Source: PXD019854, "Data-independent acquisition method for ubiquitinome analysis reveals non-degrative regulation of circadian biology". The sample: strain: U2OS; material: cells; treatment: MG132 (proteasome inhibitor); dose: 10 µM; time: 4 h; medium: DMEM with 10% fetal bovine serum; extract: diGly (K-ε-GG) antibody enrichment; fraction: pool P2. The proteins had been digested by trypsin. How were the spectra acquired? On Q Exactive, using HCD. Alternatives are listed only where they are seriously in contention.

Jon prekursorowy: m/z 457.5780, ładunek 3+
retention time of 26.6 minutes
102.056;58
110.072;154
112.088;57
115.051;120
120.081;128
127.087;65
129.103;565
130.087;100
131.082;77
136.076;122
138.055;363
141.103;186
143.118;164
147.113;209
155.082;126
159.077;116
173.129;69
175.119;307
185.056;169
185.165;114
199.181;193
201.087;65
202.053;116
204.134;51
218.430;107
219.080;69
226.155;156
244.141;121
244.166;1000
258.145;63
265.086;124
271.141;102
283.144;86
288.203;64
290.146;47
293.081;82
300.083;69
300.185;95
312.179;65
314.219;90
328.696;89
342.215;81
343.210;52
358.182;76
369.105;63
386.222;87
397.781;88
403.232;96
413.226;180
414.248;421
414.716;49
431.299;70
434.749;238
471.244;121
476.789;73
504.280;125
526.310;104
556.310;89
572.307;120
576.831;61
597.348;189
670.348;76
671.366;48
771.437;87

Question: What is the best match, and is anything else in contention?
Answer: AM(+15.99)AELK(+114.04)AITHR
How sure: very high

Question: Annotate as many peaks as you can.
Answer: y_1 at 175.119; y_2 at 312.179; y_3 at 413.226; y_4 at 526.310; y_5 at 597.348; y_7^2+ at 476.789; y_9^2+ at 576.831; b_2 at 219.080; b_2-CH4SO at 155.082; b_8-NH3^2+ at 471.244; imm(E) at 102.056; imm(H) at 110.072; imm(R-NH3) at 112.088

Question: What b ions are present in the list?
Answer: b2.